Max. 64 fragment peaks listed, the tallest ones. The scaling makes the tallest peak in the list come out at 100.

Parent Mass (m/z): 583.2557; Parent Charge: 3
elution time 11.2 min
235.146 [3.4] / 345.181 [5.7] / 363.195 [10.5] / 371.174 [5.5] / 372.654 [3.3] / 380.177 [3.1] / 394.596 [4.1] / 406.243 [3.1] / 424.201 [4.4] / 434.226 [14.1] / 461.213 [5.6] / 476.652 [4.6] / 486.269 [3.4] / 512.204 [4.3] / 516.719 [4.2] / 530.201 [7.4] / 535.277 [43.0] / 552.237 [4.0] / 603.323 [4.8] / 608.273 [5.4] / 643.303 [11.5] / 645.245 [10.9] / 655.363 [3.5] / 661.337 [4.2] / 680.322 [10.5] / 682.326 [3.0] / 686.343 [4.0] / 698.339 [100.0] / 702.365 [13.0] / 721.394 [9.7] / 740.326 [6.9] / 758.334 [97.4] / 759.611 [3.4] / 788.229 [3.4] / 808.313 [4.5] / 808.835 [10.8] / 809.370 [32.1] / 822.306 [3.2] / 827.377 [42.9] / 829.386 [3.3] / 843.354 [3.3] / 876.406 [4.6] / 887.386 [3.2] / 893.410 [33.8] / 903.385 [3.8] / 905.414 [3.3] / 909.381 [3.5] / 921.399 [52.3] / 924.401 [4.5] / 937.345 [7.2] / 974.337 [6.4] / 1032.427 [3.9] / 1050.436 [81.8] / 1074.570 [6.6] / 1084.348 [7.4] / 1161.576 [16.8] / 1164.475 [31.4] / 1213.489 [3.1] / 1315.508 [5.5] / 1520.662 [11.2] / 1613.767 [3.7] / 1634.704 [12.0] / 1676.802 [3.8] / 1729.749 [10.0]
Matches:
1. IDREEDYEYTAESK (confidence 0.90)
Calculated mass: 1746.7584 Da
Share of listed intensity explained: 63%
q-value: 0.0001
Precursor neutral mass: 1746.745 Da
Residues whose order the peaks leave open: D2-E5, A11-K14
Annotation:
235.146 [3.4] unknown / 345.181 [5.7] y3-H2O / 363.195 [10.5] unknown / 371.174 [5.5] unknown / 372.654 [3.3] unknown / 380.177 [3.1] unknown / 394.596 [4.1] unknown / 406.243 [3.1] unknown / 424.201 [4.4] unknown / 434.226 [14.1] y4 / 461.213 [5.6] unknown / 476.652 [4.6] unknown / 486.269 [3.4] unknown / 512.204 [4.3] unknown / 516.719 [4.2] b8-H2O^2+ / 530.201 [7.4] unknown / 535.277 [43.0] y5 / 552.237 [4.0] unknown / 603.323 [4.8] unknown / 608.273 [5.4] unknown / 643.303 [11.5] b5 / 645.245 [10.9] unknown / 655.363 [3.5] unknown / 661.337 [4.2] unknown / 680.322 [10.5] y6-H2O / 682.326 [3.0] unknown / 686.343 [4.0] unknown / 698.339 [100.0] y6 / 702.365 [13.0] unknown / 721.394 [9.7] unknown / 740.326 [6.9] b6-H2O / 758.334 [97.4] b6 / 759.611 [3.4] unknown / 788.229 [3.4] unknown / 808.313 [4.5] unknown / 808.835 [10.8] y13-H2O^2+ / 809.370 [32.1] y7-H2O / 822.306 [3.2] unknown / 827.377 [42.9] y7 / 829.386 [3.3] unknown / 843.354 [3.3] unknown / 876.406 [4.6] unknown / 887.386 [3.2] unknown / 893.410 [33.8] unknown / 903.385 [3.8] b7-H2O / 905.414 [3.3] unknown / 909.381 [3.5] unknown / 921.399 [52.3] b7 / 924.401 [4.5] unknown / 937.345 [7.2] unknown / 974.337 [6.4] unknown / 1032.427 [3.9] b8-H2O / 1050.436 [81.8] b8 / 1074.570 [6.6] unknown / 1084.348 [7.4] unknown / 1161.576 [16.8] unknown / 1164.475 [31.4] unknown / 1213.489 [3.1] b9 / 1315.508 [5.5] unknown / 1520.662 [11.2] unknown / 1613.767 [3.7] unknown / 1634.704 [12.0] y13 / 1676.802 [3.8] unknown / 1729.749 [10.0] unknown

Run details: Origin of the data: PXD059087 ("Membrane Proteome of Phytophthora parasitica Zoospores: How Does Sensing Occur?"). The material is from Phytophthora nicotianae. Experimental condition: material: zoospore flagella membrane fraction; time: zoospore stage; medium: V8 liquid medium, then 2% water agar for 7 days, zoospores released in water; extract: membrane-enriched (Mem-PER), SDS-PAGE gel band in-gel tryptic digest. Protease for the digest: trypsin. For these measurements the instrument was timsTOF Pro.